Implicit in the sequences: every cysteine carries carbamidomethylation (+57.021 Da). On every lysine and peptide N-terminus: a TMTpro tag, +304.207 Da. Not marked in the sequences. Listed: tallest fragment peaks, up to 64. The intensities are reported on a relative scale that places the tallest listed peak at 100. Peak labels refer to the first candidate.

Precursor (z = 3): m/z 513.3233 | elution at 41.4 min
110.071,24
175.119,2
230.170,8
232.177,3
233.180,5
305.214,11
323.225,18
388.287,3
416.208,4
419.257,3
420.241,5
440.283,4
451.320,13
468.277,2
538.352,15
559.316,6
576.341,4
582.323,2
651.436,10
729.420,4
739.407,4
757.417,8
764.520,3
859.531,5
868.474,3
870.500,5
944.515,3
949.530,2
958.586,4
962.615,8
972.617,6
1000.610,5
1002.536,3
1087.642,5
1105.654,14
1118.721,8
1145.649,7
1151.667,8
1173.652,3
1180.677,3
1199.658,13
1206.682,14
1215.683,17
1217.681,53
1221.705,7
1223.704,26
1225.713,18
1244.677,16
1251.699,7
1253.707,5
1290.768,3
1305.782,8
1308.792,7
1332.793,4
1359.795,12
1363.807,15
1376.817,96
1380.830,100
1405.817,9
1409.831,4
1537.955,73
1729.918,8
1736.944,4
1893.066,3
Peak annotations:
451.320  y1 +K
538.352  y2 +S
651.436  y3 +L
764.520  y4 +I
962.615  y6 +PT
1118.721  y7 +R
420.241  b1 +D
576.341  b2 +R
1000.610  b6
1087.642  b7 +S
559.316  b2-NH3
757.417  b4-NH3
870.500  b5-NH3
972.617  a6
1537.955  p
305.214  whole tag
Sequence: DRPTILSK - 0.90
PTMs: only the fixed ones; Theoretical neutral mass: 1536.9485 Da; Precursor error: -0.3 ppm; Matched intensity: 24%; Cleavages seen: 6 of 7

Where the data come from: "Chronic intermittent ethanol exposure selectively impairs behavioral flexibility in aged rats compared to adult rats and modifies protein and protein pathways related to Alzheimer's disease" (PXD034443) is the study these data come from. The origin of the sample is Rattus norvegicus. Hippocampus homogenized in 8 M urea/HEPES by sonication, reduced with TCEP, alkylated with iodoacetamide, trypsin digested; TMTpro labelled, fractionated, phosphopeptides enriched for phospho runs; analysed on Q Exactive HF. Conditions of this sample: material: hippocampus; time: aged (70 weeks old at start); tmt mix: ethanol gavage and water gavage rats; fraction: 10. The protease here was trypsin. Instrument for these spectra: Q Exactive HF.